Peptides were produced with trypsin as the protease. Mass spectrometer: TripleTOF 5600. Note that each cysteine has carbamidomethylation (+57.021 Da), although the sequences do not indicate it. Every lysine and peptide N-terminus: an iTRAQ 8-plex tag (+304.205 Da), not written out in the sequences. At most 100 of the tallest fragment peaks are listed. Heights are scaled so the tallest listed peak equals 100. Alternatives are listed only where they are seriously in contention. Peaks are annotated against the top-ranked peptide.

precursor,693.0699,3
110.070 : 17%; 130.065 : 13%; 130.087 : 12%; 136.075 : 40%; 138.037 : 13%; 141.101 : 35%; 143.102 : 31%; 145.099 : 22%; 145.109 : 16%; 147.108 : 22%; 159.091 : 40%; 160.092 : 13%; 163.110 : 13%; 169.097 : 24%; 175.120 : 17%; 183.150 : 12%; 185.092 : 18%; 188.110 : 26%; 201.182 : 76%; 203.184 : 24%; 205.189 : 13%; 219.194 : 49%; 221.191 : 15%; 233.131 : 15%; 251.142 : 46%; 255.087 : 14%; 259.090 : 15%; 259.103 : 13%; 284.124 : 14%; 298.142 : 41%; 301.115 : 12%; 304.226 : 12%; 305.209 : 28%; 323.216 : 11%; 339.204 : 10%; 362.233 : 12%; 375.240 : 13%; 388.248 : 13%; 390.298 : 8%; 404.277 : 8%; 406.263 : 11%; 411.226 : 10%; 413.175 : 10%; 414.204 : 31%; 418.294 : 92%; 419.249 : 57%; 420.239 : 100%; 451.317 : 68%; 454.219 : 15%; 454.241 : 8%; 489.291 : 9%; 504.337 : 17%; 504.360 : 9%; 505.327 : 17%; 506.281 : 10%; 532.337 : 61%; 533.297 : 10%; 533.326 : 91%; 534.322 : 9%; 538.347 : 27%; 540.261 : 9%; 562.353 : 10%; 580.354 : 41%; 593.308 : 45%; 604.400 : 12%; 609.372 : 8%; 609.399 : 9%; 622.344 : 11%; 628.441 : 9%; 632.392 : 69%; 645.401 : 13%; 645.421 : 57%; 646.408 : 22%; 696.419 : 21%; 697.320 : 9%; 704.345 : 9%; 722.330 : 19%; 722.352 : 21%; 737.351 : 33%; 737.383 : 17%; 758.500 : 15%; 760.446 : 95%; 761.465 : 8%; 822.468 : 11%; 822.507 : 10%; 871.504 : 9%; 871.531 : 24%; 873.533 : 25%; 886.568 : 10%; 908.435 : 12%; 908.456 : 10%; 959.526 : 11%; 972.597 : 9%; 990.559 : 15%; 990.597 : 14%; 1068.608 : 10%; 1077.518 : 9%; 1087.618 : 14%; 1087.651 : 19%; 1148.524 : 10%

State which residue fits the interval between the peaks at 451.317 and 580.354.
The gap is 129.037, which matches glutamate (E), residue mass 129.043.

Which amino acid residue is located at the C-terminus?
That is lysine (K).

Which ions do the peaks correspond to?
| m/z | ion |
|---|---|
| 451.317 | y1 +K |
| 580.354 | y2 +E |
| 990.559 | y6 |
| 420.239 | b1 +D |
| 533.326 | b2 +L |
| 632.392 | b3 +V |
| 760.446 | b4 +Q |
| 873.533 | b5 +I |
| 972.597 | b6 +V |
| 1087.618 | b7 +D |
| 562.353 | y2-18 |
| 505.327 | a2 |
| 604.400 | a3 |
| 284.124 | int. DPA |
| 540.261 | int. PAEIE |
| 305.209 | tag ion |

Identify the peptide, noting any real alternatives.
DLVQIVDPAEIEK
Assignment confidence: 99%

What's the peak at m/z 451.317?
You are looking at y1 at m/z 451.317, which corresponds to the last residue (K), charge 1+.

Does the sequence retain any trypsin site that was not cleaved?
No missed cleavages.